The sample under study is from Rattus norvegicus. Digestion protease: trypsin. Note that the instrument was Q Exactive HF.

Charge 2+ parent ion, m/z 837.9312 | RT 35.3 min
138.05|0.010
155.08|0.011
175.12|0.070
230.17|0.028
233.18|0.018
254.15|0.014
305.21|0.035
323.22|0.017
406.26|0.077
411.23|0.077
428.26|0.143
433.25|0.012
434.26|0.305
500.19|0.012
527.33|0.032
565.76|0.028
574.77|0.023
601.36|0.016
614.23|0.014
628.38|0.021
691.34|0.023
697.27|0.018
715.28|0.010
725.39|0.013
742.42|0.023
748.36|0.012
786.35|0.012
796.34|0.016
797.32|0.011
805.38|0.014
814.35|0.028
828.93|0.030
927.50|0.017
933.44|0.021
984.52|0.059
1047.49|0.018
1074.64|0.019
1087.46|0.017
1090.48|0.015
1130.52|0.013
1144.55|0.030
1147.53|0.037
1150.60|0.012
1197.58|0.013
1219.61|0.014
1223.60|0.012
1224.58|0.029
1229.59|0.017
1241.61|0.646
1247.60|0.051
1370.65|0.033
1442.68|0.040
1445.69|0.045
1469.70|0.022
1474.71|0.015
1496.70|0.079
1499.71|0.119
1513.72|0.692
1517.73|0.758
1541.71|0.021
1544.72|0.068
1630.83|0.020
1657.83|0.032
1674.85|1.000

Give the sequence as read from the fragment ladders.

The precursor sits at m/z 837.9312 with charge 2+, so the neutral mass is 1673.848 Da.

In the y series, reading runs from the C-terminus and begins at water plus a proton (19.018):
y1 175.12: +156.10 = R
y? 428.26: +253.14 = a gap consistent with P + R
y? 527.33: +99.07 = V
y? 628.38: +101.05 = T
y? 742.42: +114.04 = N
y? 927.50: +185.08 = a gap consistent with A + N, or G + Q
y? 984.52: +57.02 = G
y? 1144.55: +160.03 = C(+57.02)
y? 1241.61: +97.06 = P
Delta (MH+ - last y): 433.25 = E with the terminal +304.21

The b ions, taken from the N-terminus, build up from a proton (1.007):
b1 434.26: +433.25 = E with the terminal +304.21
b3 691.34: +257.08 = a gap consistent with C(+57.02) + P
b4 748.36: +57.02 = G
b5 805.38: +57.02 = G
b6 933.44: +128.06 = Q
b7 1047.49: +114.05 = N
b9 1247.60: +200.11 = a gap consistent with L/I + S, or T + V

So far the sequence reads [+304.2071]-EPC[+57.0215]GGQNTV{253.14}R, with masses in place of the unread parts.

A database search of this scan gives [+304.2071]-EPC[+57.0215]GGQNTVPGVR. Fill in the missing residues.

253.14: PGV, 253.143 by calculation
Its calculated mass is 1673.848 Da, and the precursor gives 1673.848.

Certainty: confident
Peak annotations: 1674.85 -> prec; 1241.61 -> y(12); 434.26 -> b(1); 428.26 -> y(4); 411.23 -> y(4)-NH3; 406.26 -> a(1); 175.12 -> y(1); 984.52 -> y(10); 1247.60 -> b(9); 305.21 -> whole tag; 527.33 -> y(5); 1144.55 -> y(11); 828.93 -> prec-H2O++; 1224.58 -> y(12)-NH3; 742.42 -> y(7); 691.34 -> b(3); 933.44 -> b(6); 628.38 -> y(6); 1047.49 -> b(7); 1229.59 -> b(9)-H2O; 927.50 -> y(9); 254.15 -> VPG internal; 614.23 -> PC[+57.0215]GGQN internal; 805.38 -> b(5); 1219.61 -> a(9); 1130.52 -> b(8)-H2O; 725.39 -> y(7)-NH3; 1223.60 -> y(12)-H2O; 748.36 -> b(4); 500.19 -> PC[+57.0215]GGQ internal